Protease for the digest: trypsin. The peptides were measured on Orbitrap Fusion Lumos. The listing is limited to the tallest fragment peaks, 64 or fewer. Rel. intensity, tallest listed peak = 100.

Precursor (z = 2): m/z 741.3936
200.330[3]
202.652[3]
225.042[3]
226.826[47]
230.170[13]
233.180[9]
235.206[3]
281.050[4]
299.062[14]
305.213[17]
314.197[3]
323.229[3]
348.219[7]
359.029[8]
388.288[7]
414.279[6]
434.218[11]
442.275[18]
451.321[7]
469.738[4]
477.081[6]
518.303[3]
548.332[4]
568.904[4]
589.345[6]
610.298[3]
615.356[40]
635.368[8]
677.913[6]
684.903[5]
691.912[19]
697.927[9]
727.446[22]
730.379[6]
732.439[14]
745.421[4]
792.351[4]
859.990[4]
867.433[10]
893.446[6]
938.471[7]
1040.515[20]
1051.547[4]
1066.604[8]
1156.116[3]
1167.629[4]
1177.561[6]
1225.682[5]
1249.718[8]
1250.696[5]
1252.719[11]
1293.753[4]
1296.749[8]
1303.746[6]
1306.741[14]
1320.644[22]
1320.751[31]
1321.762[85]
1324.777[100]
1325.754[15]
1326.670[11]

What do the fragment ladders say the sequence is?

Precursor: m/z 741.3936; charge: 2+; neutral mass: 1480.773 Da.

The y series goes from the C-terminus, and its starting value is water plus a proton (19.018):
y? 615.356: +596.338 = a gap, left open
y? 730.379: +115.023 = D
y? 893.446: +163.067 = Y
y? 1040.515: +147.069 = F
From: last y ion; to: whole peptide (MH+); difference: 441.26 = H with the terminal +304.21

Series: b; read from: N-terminus; start: a proton (1.007):
b1 442.275: +441.268 = H with the terminal +304.21
b2 589.345: +147.070 = F
b4 867.433: +278.088 = a gap (could be D + Y, or M + M(+15.99), in either order)
b5 938.471: +71.038 = A
b6 1051.547: +113.076 = L/I
MH+ minus water minus the last b ion: 412.22 = a gap, left open

These singly charged ions give only part of the sequence: [TMTpro]-HFYDAL(412.22 Da). L stands for leucine or isoleucine, which have the same mass.

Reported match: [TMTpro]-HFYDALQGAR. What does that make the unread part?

412.22 = QGAR (calculated 412.218)
The peptide's calculated mass is 1480.775 Da.

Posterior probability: 99%
Fragment assignments:
- 615.356: y6
- 1040.515: y9
- 442.275: b1
- 305.213: cleaved tag
- 867.433: b4
- 938.471: b5
- 414.279: a1
- 893.446: y8
- 730.379: y7
- 589.345: b2
- 469.738: b5++
- 1051.547: b6
- 610.298: b8-NH3++